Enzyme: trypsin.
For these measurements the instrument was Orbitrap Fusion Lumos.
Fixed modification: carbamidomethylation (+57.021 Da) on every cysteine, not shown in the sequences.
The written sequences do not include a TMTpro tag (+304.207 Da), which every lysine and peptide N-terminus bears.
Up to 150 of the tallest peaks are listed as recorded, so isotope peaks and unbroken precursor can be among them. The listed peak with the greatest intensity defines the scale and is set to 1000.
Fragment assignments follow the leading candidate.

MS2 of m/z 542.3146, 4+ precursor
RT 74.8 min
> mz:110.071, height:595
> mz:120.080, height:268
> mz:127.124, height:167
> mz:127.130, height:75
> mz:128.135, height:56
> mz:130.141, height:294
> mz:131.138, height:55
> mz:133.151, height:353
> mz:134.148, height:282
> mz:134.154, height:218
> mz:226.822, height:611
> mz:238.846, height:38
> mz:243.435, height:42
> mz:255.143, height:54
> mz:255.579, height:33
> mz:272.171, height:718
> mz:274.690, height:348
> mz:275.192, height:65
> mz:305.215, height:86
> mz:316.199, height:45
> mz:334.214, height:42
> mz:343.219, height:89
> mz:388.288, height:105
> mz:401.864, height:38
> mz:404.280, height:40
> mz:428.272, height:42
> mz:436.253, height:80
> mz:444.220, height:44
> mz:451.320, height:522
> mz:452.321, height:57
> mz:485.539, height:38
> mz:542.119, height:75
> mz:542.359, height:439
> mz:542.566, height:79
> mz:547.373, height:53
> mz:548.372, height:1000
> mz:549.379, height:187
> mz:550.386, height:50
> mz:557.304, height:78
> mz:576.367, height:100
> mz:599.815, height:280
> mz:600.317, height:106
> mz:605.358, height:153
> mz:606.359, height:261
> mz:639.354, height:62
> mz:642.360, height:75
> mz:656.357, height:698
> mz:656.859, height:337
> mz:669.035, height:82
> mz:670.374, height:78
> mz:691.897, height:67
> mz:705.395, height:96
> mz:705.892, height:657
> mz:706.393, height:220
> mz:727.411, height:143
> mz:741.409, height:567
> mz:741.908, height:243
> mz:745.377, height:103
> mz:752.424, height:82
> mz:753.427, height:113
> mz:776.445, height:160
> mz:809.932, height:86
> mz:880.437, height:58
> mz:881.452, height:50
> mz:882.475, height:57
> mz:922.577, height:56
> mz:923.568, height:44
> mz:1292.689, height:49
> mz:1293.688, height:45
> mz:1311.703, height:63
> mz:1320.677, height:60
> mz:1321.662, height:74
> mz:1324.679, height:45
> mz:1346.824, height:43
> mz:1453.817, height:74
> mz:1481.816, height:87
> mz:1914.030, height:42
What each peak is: imm. H (110.071) | tag reporter (127.124) | tag reporter (127.130) | tag reporter (128.135) | tag reporter (130.141) | tag reporter (131.138) | tag reporter (133.151) | tag reporter (134.148) | tag reporter (134.154) | y2²⁺ (274.690) | y2²⁺ isotope (275.192) | whole tag (305.215) | y3²⁺ (343.219) | y5²⁺ (428.272) | y1 (451.320) | y1 isotope (452.321) | y2 (548.372) | y2 isotope (549.379) | y2 2nd isotope (550.386) | b3 (576.367) | y9²⁺ (639.354) | b5 (776.445) | b13²⁺ (809.932) | b10 (1311.703) | a12 (1453.817) | b12 (1481.816)
Peptide candidates:
1. LGTAEIESALVAHPK with a sodium ion in place of a proton (+21.982 Da); the site is not settled - 0.90